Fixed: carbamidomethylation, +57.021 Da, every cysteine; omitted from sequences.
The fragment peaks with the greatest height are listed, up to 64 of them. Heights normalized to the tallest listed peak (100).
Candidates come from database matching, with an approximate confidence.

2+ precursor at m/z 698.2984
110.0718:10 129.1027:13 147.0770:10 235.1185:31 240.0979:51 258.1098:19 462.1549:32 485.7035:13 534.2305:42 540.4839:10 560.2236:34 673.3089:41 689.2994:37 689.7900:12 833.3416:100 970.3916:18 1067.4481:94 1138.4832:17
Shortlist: {"EQAPHCICAN(-nh3)GR": "70%"}
Measured neutral mass: 1394.582 Da
Fragment matches: 110.07 is H immonium | 235.12 is internal-PH | 240.10 is b2-H2O | 258.11 is b2 | 485.70 is y8²⁺ | 534.23 is b9²⁺ | 560.22 is y5 | 673.31 is y6 | 689.30 is precursor-H2O²⁺ | 689.79 is precursor-NH3²⁺ | 833.34 is y7 | 970.39 is y8 | 1067.45 is b9 | 1138.48 is y10

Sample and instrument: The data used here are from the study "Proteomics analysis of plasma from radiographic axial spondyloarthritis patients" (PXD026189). Sample source (organism): Homo sapiens. The sample: material: depleted plasma; treatment: adalimumab; clinical group: axial spondyloarthritis, responder. Protein digestion was performed with trypsin. Acquisition was done on Q Exactive HF.